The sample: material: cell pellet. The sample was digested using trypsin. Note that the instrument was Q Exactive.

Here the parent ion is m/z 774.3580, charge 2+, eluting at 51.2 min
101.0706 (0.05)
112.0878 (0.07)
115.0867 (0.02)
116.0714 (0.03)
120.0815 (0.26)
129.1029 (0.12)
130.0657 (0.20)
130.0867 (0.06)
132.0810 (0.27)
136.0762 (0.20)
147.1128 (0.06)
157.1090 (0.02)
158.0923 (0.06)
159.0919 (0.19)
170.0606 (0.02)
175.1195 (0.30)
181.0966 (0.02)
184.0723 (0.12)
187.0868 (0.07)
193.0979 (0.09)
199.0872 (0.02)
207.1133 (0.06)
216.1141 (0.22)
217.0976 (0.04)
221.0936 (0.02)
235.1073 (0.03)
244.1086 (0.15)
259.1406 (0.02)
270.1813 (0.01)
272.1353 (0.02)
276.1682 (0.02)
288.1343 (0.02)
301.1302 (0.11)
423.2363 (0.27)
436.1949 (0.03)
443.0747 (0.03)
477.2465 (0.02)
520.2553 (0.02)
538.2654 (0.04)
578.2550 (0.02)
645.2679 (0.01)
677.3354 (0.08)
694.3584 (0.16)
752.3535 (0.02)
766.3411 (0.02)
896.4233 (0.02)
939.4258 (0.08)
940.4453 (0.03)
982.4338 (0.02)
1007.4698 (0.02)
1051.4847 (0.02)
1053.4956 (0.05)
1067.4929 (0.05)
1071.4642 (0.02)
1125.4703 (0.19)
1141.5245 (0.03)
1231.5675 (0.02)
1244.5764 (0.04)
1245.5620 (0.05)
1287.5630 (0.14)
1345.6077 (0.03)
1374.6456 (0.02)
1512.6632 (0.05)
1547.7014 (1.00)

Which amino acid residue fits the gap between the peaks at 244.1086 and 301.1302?
Delta = 57.0216; match: glycine (G) (residue mass 57.0215).

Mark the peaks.
175.1195 -> y1; 276.1682 -> y2; 423.2363 -> y3; 538.2654 -> y4; 694.3584 -> y5; 244.1086 -> b2; 301.1302 -> b3; 1125.4703 -> b9; 157.1090 -> y1-H2O; 158.0923 -> y1-NH3; 259.1406 -> y2-NH3; 520.2553 -> y4-H2O; 677.3354 -> y5-NH3; 939.4258 -> y7-NH3; 1067.4929 -> y8-NH3; 216.1141 -> a2; 1547.7014 -> prec; 193.0979 -> internal-GY-CO; 221.0936 -> internal-GY; 272.1353 -> internal-DR; 101.0706 -> imm(Q); 112.0878 -> imm(R-NH3); 120.0815 -> imm(F); 136.0762 -> imm(Y); 159.0919 -> imm(W)

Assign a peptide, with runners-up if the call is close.
GWGYQFDRDFTR (confidence 0.99)

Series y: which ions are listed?
y1, y2, y3, y4 and y5.

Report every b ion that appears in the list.
b2, b3 and b9.